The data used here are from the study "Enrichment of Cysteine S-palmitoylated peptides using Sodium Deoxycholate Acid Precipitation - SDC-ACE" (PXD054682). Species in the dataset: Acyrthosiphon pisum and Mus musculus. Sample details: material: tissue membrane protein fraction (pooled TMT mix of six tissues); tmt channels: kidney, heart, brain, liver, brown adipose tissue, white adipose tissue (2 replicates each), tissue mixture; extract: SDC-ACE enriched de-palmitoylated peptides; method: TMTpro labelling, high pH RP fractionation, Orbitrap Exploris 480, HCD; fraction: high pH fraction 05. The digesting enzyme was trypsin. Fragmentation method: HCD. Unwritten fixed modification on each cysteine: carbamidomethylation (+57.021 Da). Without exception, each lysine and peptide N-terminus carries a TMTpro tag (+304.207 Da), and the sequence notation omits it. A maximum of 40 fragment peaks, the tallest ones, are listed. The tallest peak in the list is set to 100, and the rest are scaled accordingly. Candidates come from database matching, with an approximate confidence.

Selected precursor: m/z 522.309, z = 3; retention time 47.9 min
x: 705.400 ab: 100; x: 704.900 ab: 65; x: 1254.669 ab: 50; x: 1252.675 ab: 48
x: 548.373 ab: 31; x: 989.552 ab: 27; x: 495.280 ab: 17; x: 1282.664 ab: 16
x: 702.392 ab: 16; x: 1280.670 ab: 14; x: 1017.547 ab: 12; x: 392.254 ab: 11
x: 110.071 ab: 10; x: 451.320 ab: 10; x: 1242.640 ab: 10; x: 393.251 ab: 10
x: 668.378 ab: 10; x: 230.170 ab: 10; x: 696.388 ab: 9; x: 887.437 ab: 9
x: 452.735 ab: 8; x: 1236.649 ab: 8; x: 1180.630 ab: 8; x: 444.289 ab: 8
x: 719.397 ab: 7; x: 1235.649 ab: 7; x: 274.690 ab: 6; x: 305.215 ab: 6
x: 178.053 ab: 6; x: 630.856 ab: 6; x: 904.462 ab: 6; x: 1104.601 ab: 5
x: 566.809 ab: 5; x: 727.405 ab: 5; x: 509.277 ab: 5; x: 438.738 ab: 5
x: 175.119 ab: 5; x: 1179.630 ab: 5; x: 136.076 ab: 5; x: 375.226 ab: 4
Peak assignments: [(451.32, "y(1) +K"), (548.37, "y(2) +P"), (274.69, "y(2)++"), (1104.60, "y(7)"), (904.46, "b(5)"), (452.74, "b(5)++"), (1017.55, "b(6) +L"), (509.28, "b(6)++"), (727.41, "b(4)-NH3"), (887.44, "b(5)-NH3"), (989.55, "a(6)"), (305.22, "whole tag")]
Assignment: RPEGCLPK, confident, 99%
PTMs: only the fixed ones; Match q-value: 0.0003; Species: Mus musculus; Stretches of unproven order: P2-C5